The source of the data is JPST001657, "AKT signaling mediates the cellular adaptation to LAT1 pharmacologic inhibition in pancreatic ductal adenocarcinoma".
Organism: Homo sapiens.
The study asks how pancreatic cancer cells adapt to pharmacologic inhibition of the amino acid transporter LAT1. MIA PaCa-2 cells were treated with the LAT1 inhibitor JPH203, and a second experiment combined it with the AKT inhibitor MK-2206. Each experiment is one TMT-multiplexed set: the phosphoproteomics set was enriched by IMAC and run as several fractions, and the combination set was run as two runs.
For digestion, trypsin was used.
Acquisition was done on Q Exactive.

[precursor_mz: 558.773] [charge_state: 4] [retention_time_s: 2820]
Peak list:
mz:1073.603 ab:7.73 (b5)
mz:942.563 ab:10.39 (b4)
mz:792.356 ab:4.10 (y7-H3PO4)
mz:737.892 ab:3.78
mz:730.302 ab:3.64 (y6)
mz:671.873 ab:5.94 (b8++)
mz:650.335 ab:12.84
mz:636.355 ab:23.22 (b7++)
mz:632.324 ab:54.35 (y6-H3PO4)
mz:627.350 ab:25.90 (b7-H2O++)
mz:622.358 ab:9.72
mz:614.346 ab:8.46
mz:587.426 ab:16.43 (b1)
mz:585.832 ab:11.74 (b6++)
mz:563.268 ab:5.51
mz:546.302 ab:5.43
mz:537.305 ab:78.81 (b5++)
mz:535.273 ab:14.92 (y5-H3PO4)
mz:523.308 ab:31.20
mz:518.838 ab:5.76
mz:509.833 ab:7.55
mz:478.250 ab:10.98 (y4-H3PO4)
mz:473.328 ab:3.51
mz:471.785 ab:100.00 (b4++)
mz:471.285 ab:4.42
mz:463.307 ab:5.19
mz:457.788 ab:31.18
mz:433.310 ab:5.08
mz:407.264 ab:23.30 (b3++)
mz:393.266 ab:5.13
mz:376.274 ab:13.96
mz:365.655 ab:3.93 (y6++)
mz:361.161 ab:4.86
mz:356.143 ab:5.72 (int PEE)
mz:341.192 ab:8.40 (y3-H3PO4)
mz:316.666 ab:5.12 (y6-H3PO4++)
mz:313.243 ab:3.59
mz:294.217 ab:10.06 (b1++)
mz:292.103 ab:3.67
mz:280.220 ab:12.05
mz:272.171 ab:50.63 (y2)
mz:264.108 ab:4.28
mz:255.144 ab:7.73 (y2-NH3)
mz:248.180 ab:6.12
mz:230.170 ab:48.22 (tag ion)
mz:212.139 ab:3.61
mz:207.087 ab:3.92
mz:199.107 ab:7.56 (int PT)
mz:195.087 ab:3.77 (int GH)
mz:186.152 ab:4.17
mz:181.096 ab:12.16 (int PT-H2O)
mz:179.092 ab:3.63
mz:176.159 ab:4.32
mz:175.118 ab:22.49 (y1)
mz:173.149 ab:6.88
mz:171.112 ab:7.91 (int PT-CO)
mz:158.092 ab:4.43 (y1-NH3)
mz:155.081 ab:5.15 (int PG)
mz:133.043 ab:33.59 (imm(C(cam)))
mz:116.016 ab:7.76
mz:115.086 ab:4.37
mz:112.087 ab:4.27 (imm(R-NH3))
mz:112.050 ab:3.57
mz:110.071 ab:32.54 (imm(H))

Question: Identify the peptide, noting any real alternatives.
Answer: [TMT6plex]-K[TMT6plex]PEEMPTAC[Carbamidomethyl]PGHS[Phospho]PR [near certain, 99%]

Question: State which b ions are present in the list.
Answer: b1, b3, b4, b5, b6, b7 and b8.

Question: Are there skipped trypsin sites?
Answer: The peptide contains none.

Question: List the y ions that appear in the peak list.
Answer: y1, y2 and y6.